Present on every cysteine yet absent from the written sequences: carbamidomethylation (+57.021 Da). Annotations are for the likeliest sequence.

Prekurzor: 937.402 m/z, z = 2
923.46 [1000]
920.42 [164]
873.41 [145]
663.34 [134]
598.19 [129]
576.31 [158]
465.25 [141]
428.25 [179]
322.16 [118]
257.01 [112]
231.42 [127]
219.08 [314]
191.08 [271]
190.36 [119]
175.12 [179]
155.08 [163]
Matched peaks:
155.08: b2-CH4SO
175.12: y1
191.08: a2
219.08: b2
576.31: y6
663.34: y7
923.46: y9
Top hit: M(ox)AGGTGGGGSSDPYSGGSSLR, probability 0.90
Mods: oxidation on M1
Formula: C73H116N24O32S
Theoretical neutral mass: 1872.7908 Da
Intensity explained: 64%
Bonds covered: 5 of 20
Protein: Uncharacterized protein (CHLRE_01g012800v5, A8HPD5)
Protein's organism: Chlamydomonas reinhardtii
Observed mass: 1872.789 Da
Stretches of unproven order: M1-A2, G3-D12, P13-Y14, G16-L20

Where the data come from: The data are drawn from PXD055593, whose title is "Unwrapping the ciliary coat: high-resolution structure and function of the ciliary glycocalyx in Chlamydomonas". The specimen is from Chlamydomonas reinhardtii. The sample: strain: M32; genotype: wild type; material: isolated cilia. Cleaved with trypsin. Mass spectrometer Q Exactive HF, fragmentation HCD.